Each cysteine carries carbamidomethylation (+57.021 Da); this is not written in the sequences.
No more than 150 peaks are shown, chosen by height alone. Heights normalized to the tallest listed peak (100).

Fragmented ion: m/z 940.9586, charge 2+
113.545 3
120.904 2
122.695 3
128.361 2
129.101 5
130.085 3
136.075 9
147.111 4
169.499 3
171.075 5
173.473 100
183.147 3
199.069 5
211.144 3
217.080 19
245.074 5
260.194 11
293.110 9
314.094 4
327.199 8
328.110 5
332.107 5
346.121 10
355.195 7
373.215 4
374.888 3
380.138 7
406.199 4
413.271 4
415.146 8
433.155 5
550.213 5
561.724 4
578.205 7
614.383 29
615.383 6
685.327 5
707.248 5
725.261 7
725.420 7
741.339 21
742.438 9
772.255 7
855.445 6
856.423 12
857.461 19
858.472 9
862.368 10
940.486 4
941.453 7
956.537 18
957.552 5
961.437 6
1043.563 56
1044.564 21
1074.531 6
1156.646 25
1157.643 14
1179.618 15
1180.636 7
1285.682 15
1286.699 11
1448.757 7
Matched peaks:
147.111,y1 +K
260.194,y2 +L
614.383,y6
742.438,y7 +Q
857.461,y8 +D
956.537,y9 +V
1043.563,y10 +S
1156.646,y11 +L
1285.682,y12 +E
1448.757,y13 +Y
217.080,b2 +TD
346.121,b3 +E
433.155,b4 +S
725.261,b6 +YE
129.101,y1-H2O
130.085,y1-NH3
413.271,y4-NH3
725.420,y7-NH3
199.069,b2-H2O
328.110,b3-H2O
415.146,b4-H2O
578.205,b5-H2O
707.248,b6-H2O
245.074,DE internal
293.110,YE internal
314.094,DES-H2O internal
332.107,DES internal
355.195,PSAV internal
136.075,Imm-Y
615.383,y6 13C
858.472,y8 13C
1044.564,y10 13C
1157.643,y11 13C
Match: TDESYELSVDQPSAVLK
Match probability: 99%
Modifications: none
Formula: C81H129N19O32
Monoisotopic mass: 1879.9051 Da
Share of listed intensity explained: 57%
Bonds covered: 12 of 16
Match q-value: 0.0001
Precursor neutral mass: 1879.903 Da

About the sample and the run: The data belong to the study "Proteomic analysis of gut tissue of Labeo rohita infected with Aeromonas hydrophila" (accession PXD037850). The analysed material came from Labeo rohita. Recorded for this sample: material: intestine tissue; treatment: vehicle (PBS injection); time: 48 hours post infection. Digested with trypsin. Acquisition: HCD on Orbitrap Fusion.